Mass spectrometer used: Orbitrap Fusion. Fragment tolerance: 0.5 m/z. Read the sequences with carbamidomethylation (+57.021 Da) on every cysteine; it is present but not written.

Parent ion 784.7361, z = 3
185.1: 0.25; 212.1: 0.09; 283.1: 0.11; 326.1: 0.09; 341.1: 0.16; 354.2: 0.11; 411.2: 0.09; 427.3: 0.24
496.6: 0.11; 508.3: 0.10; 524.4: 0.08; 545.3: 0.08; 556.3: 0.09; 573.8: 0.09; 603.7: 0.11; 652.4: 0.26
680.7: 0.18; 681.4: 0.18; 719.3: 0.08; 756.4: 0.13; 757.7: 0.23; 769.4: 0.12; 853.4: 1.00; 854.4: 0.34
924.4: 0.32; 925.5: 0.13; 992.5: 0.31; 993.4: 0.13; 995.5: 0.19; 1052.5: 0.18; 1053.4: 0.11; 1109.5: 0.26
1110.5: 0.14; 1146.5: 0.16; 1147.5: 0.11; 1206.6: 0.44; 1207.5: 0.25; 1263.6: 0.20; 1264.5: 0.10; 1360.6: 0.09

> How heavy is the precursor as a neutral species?
2351.186 Da [(m/z − 1.00728) × 3].

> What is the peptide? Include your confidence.
1. K[+8.0142]HHLQPENPGPGGAAPSLEQNR[+10.0083] [0.99]

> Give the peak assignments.
185.1: y1, 427.3: y3, 556.3: y4, 756.4: y6, 853.4: y7, 924.4: y8, 995.5: y9, 1052.5: y10, 1109.5: y11, 1206.6: y12, 603.7: y12^2, 1263.6: y13, 1360.6: y14, 680.7: y14^2, 411.2: b3, 524.4: b4, 652.4: b5, 992.5: b8, 545.3: b9^2, 1146.5: b10, 573.8: b10^2, 854.4: y7+i, 925.5: y8+i, 993.4: b8+i, 1053.4: y10+i, 1110.5: y11+i, 1147.5: b10+i, 1207.5: y12+i, 1264.5: y13+i

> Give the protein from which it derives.
Ribosomal RNA processing protein 1 homolog B (RRP1B, Q14684), residues 406 to 427.

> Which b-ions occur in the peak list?
b3, b4, b5, b8, b9 and b10.

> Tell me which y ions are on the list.
y1, y3, y4, y6, y7, y8, y9, y10, y11, y12, y13 and y14.